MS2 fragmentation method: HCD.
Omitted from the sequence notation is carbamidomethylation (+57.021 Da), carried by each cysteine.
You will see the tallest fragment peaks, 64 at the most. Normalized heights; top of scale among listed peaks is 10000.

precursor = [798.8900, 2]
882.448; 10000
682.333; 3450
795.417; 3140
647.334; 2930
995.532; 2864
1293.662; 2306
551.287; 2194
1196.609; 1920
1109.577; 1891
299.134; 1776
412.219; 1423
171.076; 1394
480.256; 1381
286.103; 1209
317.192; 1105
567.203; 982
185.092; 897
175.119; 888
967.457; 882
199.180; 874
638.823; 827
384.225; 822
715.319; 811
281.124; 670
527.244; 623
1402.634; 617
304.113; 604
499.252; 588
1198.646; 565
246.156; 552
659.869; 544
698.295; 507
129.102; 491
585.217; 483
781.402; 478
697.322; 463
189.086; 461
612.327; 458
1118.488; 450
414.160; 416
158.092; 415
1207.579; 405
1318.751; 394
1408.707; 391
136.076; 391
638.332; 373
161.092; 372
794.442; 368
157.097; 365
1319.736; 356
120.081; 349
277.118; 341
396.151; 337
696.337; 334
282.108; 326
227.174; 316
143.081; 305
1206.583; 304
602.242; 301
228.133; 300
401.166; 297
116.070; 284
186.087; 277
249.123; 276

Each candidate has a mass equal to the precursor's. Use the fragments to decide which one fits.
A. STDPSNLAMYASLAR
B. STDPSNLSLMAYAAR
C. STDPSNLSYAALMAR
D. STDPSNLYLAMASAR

B.

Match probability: 99%
What each peak is: 136.08 [Y immonium]; 143.08 [internal AA]; 157.10 [internal PS-CO]; 158.09 [y1-NH3]; 161.09 [a2]; 171.08 [b2-H2O]; 175.12 [y1]; 185.09 [internal PS]; 189.09 [b2]; 228.13 [internal NL]; 246.16 [y2]; 281.12 [internal PSN-H2O]; 286.10 [b3-H2O]; 299.13 [internal PSN]; 304.11 [b3]; 317.19 [y3]; 401.17 [b4]; 412.22 [internal PSNL]; 414.16 [internal DPSN]; 480.26 [y4]; 499.25 [internal PSNLS]; 585.22 [b6-NH3]; 602.24 [b6]; 638.33 [y12-H2O++]; 638.82 [y12-NH3++]; 647.33 [y12++]; 682.33 [y6]; 696.34 [y13-NH3++]; 698.30 [b7-NH3]; 715.32 [b7]; 795.42 [y7]; 882.45 [y8]; 995.53 [y9]; 1109.58 [y10]; 1196.61 [y11]; 1293.66 [y12]